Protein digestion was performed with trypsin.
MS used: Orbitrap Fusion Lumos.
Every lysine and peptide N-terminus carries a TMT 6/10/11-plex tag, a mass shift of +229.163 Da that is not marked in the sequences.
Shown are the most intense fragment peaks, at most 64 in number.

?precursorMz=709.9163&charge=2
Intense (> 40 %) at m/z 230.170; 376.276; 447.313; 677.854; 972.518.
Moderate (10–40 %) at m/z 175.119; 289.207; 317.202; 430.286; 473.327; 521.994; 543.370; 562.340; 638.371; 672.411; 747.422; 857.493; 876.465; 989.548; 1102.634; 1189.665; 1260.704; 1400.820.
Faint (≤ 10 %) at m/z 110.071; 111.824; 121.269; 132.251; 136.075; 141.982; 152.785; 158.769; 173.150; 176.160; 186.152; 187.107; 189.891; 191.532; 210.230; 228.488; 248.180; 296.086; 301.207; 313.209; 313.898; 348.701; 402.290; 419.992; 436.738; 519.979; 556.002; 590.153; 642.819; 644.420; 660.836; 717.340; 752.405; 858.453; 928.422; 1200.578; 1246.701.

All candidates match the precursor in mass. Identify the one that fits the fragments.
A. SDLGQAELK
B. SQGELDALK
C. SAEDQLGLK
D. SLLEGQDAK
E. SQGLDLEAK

Answer: D (SLLEGQDAK).

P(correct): 0.99
Ions assigned: 230.170 is tag ion, 289.207 is a1, 317.202 is b1, 376.276 is y1, 402.290 is a2, 430.286 is b2, 447.313 is y2, 543.370 is b3, 562.340 is y3, 644.420 is a4, 672.411 is b4, 747.422 is y5, 857.493 is b6, 858.453 is y6-H2O, 876.465 is y6, 972.518 is b7, 989.548 is y7, 1102.634 is y8